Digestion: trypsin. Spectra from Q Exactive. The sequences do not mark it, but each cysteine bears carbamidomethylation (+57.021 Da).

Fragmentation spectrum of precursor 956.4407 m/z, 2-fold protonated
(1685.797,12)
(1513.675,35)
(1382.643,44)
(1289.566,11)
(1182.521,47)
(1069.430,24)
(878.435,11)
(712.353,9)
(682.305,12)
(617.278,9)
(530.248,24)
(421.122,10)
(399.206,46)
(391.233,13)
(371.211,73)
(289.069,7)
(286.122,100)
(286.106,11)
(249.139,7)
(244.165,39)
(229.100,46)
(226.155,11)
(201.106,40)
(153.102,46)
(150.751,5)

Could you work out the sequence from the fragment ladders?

The precursor ion (m/z 956.4407, charge 2+) has a neutral mass of 1910.867 Da.

Take water plus a proton (19.018) as the start and read the y series from the C-terminus:
y2 244.165: +225.147 = possibly K + P (order not shown)
y3 391.233: +147.068 = F
y5 682.305: +291.072 = possibly C(+57.02) + M (order not shown)
y(n) 1069.430: +387.125 = a gap of unknown composition
y(n) 1182.521: +113.091 = L/I
y(n) 1382.643: +200.122 = possibly L/I + S, or T + V (order not shown)
y(n) 1513.675: +131.032 = M
From the final y ion to the full peptide (MH+): 398.20 = a gap of unknown composition

b series, reading in from the N-terminus, initial value a proton (1.007):
b2 229.100: +228.093 = possibly D + L/I, or E + V, or M + P, or N + N (order not shown)
b3 286.122: +57.022 = G
b4 399.206: +113.084 = L/I
b5 530.248: +131.042 = M
b6 617.278: +87.030 = S

Between the cleavages of b 617.278 and y 1182.521, by the precursor mass: 113.08 = L/I

Combined: <228.093>GLMSLL<387.125><291.072>F<225.147>. These steps give only the mass of each gap. Read L as L or I.

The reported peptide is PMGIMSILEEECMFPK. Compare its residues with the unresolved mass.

228.093: PM, 228.093 by calculation
387.125: EEE, 387.128 by calculation
291.072: C(cam)M, 291.071 by calculation
225.147: PK, 225.148 by calculation
Its calculated mass is 1910.865 Da, and the precursor gives 1910.867.

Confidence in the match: high
Annotation:
ion	m/z
a2	201.11
y2-H2O	226.16
b2	229.10
y2	244.17
b3	286.12
a4	371.21
y3	391.23
b4	399.21
int ECM	421.12
b5	530.25
b6	617.28
y5	682.31
b7-H2O	712.35
y8	1069.43
y9	1182.52
y11	1382.64
y12	1513.68